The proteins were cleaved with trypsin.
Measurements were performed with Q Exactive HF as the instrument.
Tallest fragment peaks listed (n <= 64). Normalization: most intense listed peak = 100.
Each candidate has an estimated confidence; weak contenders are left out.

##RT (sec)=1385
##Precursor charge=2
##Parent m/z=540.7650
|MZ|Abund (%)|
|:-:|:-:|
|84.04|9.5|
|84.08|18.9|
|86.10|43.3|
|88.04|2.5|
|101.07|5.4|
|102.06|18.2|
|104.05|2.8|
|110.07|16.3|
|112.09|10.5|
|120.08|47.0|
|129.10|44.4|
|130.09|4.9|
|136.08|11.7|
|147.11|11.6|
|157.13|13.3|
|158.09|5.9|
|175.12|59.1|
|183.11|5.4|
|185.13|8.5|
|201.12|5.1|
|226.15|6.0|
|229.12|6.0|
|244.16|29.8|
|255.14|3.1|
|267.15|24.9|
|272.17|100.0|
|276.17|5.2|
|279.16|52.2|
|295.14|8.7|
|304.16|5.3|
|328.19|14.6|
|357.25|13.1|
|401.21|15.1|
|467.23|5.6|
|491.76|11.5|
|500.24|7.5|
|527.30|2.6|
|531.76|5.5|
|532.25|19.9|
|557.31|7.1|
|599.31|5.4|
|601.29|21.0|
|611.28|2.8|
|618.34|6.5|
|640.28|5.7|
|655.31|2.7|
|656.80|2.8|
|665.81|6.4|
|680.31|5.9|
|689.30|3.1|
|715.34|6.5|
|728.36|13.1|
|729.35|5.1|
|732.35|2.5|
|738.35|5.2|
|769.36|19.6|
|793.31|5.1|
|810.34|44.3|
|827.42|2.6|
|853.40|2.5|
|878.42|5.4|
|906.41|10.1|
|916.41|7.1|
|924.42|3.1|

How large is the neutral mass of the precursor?
1079.515 Da, which is the difference m/z − 1.00728 multiplied by 2.

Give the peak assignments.
84.04 Imm-E-H2O, 88.04 Imm-D, 102.06 Imm-E, 112.09 Imm-R-NH3, 120.08 Imm-F, 158.09 y1-NH3, 175.12 y1, 267.15 a2, 279.16 y4^2+, 295.14 b2, 304.16 y2, 401.21 y3, 467.23 y7^2+, 531.76 precursor-H2O^2+, 532.25 precursor-NH3^2+, 557.31 y4, 655.31 y5-NH3, 680.31 b5, 769.36 y6-NH3, 878.42 a7, 906.41 b7, 916.41 y7-NH3

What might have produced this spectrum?
FFNDRPER (confidence 0.99)

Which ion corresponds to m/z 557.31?
Ion y4 is the peak at m/z 557.31: the last 4 residues (RPER), charge 1+.